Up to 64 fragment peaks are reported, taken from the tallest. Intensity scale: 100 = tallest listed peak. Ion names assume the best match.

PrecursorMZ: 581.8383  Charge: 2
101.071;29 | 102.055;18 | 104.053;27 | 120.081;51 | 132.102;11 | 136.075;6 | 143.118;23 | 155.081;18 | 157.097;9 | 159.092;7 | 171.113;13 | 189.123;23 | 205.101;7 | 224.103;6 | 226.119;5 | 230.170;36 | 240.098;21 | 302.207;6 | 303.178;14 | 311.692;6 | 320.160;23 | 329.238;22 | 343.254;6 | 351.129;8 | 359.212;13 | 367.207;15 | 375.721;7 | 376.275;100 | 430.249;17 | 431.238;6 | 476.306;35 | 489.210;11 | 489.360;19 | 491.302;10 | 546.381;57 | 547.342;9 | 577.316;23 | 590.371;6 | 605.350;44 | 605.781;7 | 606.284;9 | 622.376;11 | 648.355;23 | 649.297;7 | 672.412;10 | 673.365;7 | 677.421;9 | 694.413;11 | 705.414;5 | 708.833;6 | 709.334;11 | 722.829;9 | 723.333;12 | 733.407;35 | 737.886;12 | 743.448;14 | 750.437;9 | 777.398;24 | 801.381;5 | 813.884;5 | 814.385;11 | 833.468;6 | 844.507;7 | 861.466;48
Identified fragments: 132.102 is y1 +L | 189.123 is y2 +G | 302.207 is y3 +L | 329.238 is b1 +[TMT6plex]-V | 476.306 is b2 +F | 605.350 is b3 +E | 733.407 is b4 +Q | 861.466 is b5 +Q | 171.113 is y2-H2O | 705.414 is a4 | 833.468 is a5 | 101.071 is immonium Q | 102.055 is immonium E | 120.081 is immonium F | 230.170 is intact tag
Best candidate: [TMT6plex]-VFEQQLGL
Posterior probability: 99%
Modified residues: a TMT 6/10/11-plex tag on the N-terminus; Elemental formula: C51[13C]4H88N11[15N]O15; Error: +2.0 ppm; Explained intensity: 35%; Backbone bonds with an ion: 7 of 7; Neutral mass: 1161.662 Da

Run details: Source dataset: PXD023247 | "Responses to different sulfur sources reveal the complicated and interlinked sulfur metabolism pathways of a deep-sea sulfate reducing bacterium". Organism of origin: Oceanidesulfovibrio marinus. Conditions of this sample: run type: fraction series; strain: CS1; material: cells. The digest was prepared with trypsin. The instrument was Q Exactive Plus, and the fragmentation method was HCD.